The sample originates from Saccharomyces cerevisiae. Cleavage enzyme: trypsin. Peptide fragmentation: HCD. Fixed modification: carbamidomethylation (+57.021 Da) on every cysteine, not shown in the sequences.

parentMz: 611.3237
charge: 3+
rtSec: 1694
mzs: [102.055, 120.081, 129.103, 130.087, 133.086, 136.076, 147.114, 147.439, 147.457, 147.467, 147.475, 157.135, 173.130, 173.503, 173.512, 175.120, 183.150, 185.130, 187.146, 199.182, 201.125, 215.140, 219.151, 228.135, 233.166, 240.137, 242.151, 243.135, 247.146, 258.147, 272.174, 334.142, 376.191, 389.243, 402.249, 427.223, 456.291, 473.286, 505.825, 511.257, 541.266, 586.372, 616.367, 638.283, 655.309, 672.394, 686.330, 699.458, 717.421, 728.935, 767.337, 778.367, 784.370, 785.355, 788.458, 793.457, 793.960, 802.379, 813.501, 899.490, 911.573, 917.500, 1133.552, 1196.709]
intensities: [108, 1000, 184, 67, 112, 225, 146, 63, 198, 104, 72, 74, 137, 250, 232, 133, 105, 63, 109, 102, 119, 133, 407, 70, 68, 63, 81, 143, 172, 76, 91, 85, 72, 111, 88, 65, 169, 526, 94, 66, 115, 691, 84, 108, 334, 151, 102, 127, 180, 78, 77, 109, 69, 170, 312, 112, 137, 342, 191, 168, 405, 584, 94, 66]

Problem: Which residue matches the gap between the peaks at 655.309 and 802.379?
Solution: The separation is 147.070, consistent with phenylalanine (F) at residue mass 147.068.

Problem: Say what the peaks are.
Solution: 147.114 (y1 +K), 389.243 (y3 +LE), 616.367 (y5 +NL), 717.421 (y6 +T), 788.458 (y7 +A), 917.500 (y8 +E), 541.266 (b5), 655.309 (b6 +N), 802.379 (b7 +F), 129.103 (y1-H2O), 130.087 (y1-NH3), 258.147 (y2-H2O), 899.490 (y8-H2O), 638.283 (b6-NH3), 784.370 (b7-H2O), 785.355 (b7-NH3), 427.223 (internal PTVE), 102.055 (E immonium), 120.081 (F immonium)

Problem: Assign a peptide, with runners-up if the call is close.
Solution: NPTVENFIEATNLLEK
ID confidence: 99%

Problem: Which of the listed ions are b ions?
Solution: b5, b6 and b7.

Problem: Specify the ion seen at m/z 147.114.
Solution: m/z 147.114 is identified as y1, representing the last residue (K), charge 1+.

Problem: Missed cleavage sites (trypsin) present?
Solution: No.